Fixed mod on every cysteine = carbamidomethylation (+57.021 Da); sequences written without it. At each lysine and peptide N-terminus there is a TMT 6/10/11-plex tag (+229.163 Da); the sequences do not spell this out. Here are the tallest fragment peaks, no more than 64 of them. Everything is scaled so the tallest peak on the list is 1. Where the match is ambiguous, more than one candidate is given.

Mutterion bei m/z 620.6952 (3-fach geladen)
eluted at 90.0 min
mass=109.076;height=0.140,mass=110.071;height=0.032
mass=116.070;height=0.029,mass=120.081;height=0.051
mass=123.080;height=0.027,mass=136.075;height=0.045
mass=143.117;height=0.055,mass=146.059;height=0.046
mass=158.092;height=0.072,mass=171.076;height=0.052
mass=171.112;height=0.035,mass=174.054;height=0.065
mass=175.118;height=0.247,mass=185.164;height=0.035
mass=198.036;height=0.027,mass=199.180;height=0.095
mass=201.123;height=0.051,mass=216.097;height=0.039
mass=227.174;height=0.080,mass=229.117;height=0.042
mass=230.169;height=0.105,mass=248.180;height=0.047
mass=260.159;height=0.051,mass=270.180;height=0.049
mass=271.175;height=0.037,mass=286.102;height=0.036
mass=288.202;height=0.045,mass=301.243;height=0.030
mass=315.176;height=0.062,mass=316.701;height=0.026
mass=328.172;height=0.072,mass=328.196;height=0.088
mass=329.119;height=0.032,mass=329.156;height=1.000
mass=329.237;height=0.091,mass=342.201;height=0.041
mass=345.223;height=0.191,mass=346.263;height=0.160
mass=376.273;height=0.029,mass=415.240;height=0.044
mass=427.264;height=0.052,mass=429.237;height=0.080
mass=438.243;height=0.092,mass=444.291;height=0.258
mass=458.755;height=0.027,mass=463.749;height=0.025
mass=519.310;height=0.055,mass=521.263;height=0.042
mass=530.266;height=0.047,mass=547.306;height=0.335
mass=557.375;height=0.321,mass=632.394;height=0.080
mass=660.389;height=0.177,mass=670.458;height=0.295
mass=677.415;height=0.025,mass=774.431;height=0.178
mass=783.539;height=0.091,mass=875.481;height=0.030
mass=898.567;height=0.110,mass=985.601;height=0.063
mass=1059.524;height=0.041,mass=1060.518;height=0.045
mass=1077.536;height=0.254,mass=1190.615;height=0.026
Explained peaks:
175.118 y1
288.202 y2
345.223 y3
444.291 y4
557.375 y5
670.458 y6
783.539 y7
898.567 y8
985.601 y9
329.237 b1
547.306 b2
660.389 b3
774.431 b4
875.481 b5
1077.536 b7
1190.615 b8
158.092 y1-NH3
271.175 y2-NH3
328.196 y3-NH3
427.264 y4-NH3
1059.524 b7-H2O
1060.518 b7-NH3
301.243 a1
519.310 a2
632.394 a3
143.117 int GL-CO
171.112 int GL
199.180 int II-CO
201.123 int DI-CO
216.097 int NT
227.174 int II
229.117 int DI
270.180 int LVG
342.201 int DII
230.169 tag ion
Top candidate: VW[Dioxidation]INTSDIILVGLR, 0.90
PTMs: dioxidation on W2
Chemical formula: C82[13C]4H143N20[15N]O24
Monoisotopic mass: 1859.0719 Da
Precursor mass error: -4.4 ppm
Matched intensity: 61%
Backbone bonds with an ion: 13 of 13
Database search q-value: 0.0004
Neutral mass: 1859.064 Da

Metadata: Sample from Mus musculus. Recorded for this sample: material: CD4+ T cell blasts; extract: streptavidin affinity purification; mixed: p110δ-AviTag vs control pull-down, unstimulated vs TCR-stimulated. The digesting enzyme was trypsin. The spectra come from Q Exactive Plus, and fragmentation was by HCD.